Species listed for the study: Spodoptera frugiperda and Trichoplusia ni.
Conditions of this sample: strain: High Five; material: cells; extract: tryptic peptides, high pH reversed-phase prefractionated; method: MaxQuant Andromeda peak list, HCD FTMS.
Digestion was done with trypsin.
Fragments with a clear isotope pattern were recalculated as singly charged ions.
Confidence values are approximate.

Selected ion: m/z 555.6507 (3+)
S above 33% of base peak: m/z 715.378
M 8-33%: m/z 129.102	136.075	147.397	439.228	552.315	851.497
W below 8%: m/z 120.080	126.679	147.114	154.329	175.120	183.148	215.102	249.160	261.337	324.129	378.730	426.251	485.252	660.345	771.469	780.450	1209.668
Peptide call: VDIKPINAVYIYTR, confident, 99%
Modified residues: none | Elemental formula: C78H125N19O21 | Precursor error: +0.3 ppm | Bond coverage: 8 of 13 | Measured neutral mass: 1663.930 Da | Order not shown by the fragments: V1-D2, I3-K4, P5-N7, Y12-T13
Peaks accounted for:
* 715.38 = y5
* 439.23 = y3
* 552.32 = y4
* 851.50 = b8
* 136.08 = Y immonium
* 780.45 = b7
* 426.25 = b8++
* 1209.67 = y10
* 175.12 = y1
* 215.10 = b2